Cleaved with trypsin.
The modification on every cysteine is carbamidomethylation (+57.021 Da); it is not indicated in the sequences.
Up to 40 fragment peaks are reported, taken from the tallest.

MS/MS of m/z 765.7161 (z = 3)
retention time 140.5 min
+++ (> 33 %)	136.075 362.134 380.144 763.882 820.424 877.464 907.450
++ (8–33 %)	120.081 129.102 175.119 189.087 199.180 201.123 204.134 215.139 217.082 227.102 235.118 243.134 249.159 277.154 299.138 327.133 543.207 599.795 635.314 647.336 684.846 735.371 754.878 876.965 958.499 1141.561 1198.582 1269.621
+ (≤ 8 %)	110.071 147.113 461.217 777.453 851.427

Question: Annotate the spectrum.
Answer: 175.119 -> y1+ +R; 647.336 -> y5+; 907.450 -> y7+ +PY; 1141.561 -> y9+ +PH; 1198.582 -> y10+ +G; 599.795 -> y10++; 1269.621 -> y11+ +A; 635.314 -> y11++; 684.846 -> y12++ +V; 735.371 -> y13++ +T; 763.882 -> y14++ +G; 820.424 -> y15++ +I; 876.965 -> y16++ +I; 958.499 -> y17++ +Y; 217.082 -> b2+ +DT; 380.144 -> b3+ +Y; 543.207 -> b4+ +Y; 754.878 -> y14-H2O++; 362.134 -> b3-H2O+; 189.087 -> a2+; 201.123 -> int TV; 235.118 -> int PH; 249.159 -> int YI-CO; 277.154 -> int YI; 299.138 -> int YY-CO; 327.133 -> int YY; 110.071 -> imm H; 136.075 -> imm Y; 877.464 -> y16++ M+1

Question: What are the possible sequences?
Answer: {"DTYYIIGTVAGPHPYPMMIR": 0.99}

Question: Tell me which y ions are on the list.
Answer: y1, y5, y7, y9, y10, y11, y12, y13, y14, y15, y16 and y17.

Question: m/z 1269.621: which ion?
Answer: At m/z 1269.621: y11+, corresponding to the last 11 residues (AGPHPYPMMIR), charge 1+.

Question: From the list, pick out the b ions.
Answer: b2, b3 and b4.